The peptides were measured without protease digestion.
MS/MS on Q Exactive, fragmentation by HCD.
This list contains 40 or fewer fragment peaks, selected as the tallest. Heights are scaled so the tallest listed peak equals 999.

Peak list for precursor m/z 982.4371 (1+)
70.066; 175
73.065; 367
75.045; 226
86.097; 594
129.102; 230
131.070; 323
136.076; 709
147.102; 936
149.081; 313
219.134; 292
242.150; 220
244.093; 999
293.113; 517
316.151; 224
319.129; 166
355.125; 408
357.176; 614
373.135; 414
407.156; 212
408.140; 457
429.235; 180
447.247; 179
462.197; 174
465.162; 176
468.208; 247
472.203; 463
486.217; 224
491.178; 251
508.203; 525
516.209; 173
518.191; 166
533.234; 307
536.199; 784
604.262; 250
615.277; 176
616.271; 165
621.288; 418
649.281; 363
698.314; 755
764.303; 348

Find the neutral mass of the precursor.
Computed: 981.430 Da. Method: (m/z − 1.00728) × 1.

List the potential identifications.
YEDGALDSL (98%)

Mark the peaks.
86.097	imm(L/I)
136.076	imm(Y)
219.134	y(2)
242.150	int(GAL)
244.093	int(DGA)
293.113	b(2)
316.151	y(3)-H2O
357.176	int(DGAL)
373.135	int(EDGA)
408.140	b(3)
429.235	y(4)-H2O
447.247	y(4)
465.162	b(4)
508.203	a(5)
518.191	b(5)-H2O
536.199	b(5)
621.288	a(6)
649.281	b(6)
764.303	b(7)

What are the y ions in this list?
y2 and y4.

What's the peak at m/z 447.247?
The annotation at m/z 447.247 is y(4), which stands for the last 4 residues (LDSL), charge 1+.

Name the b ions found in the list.
b2, b3, b4, b5, b6 and b7.

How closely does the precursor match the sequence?
From the calculated m/z, 982.4364, an error of +0.7 ppm follows.